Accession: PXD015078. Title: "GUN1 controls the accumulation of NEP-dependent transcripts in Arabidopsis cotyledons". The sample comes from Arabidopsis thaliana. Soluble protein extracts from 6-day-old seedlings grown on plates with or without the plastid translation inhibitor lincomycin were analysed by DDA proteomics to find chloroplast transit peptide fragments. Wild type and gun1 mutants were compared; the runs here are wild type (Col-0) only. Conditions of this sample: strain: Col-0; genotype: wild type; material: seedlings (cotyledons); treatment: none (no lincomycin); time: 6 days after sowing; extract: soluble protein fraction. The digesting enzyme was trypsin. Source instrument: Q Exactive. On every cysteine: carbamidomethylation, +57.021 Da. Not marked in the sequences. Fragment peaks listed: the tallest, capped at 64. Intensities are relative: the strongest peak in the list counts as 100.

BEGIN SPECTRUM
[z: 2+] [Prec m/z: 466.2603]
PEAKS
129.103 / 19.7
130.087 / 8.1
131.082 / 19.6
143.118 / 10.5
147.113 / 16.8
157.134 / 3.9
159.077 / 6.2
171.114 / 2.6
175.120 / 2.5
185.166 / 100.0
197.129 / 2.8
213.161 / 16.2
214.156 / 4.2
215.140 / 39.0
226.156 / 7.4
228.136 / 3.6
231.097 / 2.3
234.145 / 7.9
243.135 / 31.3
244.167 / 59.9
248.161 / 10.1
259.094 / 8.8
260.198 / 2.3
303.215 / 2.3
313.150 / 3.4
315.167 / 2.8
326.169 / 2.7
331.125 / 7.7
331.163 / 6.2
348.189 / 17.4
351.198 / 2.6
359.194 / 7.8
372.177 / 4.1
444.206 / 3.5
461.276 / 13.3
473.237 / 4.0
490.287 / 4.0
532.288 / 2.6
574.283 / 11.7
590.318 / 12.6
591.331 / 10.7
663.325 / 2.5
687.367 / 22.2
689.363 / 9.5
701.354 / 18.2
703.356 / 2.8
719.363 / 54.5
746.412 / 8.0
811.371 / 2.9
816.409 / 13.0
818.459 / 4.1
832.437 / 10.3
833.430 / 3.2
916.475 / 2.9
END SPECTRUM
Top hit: VIEELNSK, very high
Modifications: none
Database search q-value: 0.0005
Order taken from the database: none
Fragment assignments: a2 (185.166), y6 (719.363), int(IE-CO) (215.140), int(IE) (243.135), y1-H2O (129.103), y6-H2O (701.354), y3 (348.189), y1 (147.113), b2 (213.161), y4 (461.276), y5 (590.318), y7 (832.437), int(EE) (259.094), y1-NH3 (130.087), y2 (234.145), y3-NH3 (331.163), int(IEE) (372.177), int(LN) (228.136), int(LNS) (315.167), int(EE-CO) (231.097)